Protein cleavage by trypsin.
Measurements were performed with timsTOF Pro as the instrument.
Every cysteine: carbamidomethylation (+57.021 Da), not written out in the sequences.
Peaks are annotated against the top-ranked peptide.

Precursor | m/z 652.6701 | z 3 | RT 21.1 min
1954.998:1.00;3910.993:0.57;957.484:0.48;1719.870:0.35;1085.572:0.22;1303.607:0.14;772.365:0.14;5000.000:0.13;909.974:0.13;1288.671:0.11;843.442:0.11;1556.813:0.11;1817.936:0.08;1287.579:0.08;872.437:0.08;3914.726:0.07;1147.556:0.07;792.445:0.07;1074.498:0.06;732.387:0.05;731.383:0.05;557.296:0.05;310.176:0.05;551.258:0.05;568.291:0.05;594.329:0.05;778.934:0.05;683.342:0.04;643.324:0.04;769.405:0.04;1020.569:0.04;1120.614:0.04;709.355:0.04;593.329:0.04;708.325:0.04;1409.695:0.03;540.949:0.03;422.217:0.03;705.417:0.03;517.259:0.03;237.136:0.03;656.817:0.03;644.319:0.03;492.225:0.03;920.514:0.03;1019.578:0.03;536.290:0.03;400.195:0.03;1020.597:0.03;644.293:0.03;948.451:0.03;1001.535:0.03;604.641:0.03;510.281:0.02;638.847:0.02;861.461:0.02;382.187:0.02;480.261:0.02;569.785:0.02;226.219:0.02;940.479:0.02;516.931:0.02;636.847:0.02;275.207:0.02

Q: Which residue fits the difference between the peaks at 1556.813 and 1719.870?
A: With a residue mass of 163.063, tyrosine (Y) matches the gap of 163.057.

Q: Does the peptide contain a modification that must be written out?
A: Nope.

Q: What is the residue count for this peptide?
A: It contains 17 residues.

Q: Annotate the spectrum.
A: 310.176 is y2 +YK | 594.329 is y5 +QGV | 731.383 is y6 +H | 957.484 is y8 +PE | 1085.572 is y9 +K | 1556.813 is y14 | 1719.870 is y15 +Y | 909.974 is y16^2 +V | 237.136 is b2 +HV | 400.195 is b3 +Y | 643.324 is b6 +SVG | 772.365 is b7 +E | 382.187 is b3-H2O | 568.291 is b5-H2O | 422.217 is int(HQGV) | 492.225 is int(PEHQ)

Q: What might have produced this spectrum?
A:
- HVYSVGEVKPEHQGVYK (confidence 0.99)

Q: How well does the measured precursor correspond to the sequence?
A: The m/z should be 652.6706 in theory, so the error is -0.8 ppm.